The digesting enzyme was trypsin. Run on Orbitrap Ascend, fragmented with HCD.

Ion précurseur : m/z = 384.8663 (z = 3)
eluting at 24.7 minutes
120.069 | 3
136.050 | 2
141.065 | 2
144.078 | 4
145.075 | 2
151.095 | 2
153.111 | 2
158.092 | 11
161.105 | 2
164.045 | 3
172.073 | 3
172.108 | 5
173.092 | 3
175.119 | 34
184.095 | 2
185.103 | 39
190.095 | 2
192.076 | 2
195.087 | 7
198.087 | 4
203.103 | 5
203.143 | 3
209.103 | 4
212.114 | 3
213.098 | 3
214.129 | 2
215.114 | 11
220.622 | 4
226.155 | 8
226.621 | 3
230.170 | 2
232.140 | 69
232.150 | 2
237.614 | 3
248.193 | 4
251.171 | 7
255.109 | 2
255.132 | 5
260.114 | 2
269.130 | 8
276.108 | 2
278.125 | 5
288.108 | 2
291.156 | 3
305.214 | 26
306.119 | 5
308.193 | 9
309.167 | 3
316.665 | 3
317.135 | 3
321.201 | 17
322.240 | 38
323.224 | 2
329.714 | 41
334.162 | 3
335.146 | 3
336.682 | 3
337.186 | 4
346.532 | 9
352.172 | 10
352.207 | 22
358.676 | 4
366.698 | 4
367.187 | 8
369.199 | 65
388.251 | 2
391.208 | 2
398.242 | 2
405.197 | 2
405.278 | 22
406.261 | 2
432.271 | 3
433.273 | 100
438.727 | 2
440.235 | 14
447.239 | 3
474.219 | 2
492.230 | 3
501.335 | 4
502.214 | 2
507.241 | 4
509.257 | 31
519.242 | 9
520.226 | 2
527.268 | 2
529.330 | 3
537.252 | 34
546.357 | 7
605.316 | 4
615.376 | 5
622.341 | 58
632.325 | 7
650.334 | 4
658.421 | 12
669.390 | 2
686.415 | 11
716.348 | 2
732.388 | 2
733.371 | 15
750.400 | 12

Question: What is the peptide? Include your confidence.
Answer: (+304.21)-QIS(+79.97)AHGR [99%]

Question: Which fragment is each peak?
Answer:
- b1, 433.273
- y2, 232.140
- y3, 369.199
- y6-H3PO4, 622.341
- y3²⁺, 185.103
- y1, 175.119
- y5-H3PO4, 509.257
- cleaved tag, 305.214
- a1, 405.278
- parent-H3PO4³⁺, 352.207
- y4, 440.235
- y1-NH3, 158.092
- b4-H3PO4, 686.415
- y2-NH3, 215.114
- y3-NH3, 352.172
- b2, 546.357
- internal-HG, 195.087
- b3-H3PO4, 615.376
- y5-H3PO4²⁺, 255.132
- internal-AH, 209.103
- y4²⁺, 220.622
- b2-NH3, 529.330
- y2-H2O, 214.129

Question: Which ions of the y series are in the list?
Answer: y1, y2, y3 and y4.

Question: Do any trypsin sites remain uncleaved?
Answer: Count: 0.

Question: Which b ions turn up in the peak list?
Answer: b1 and b2.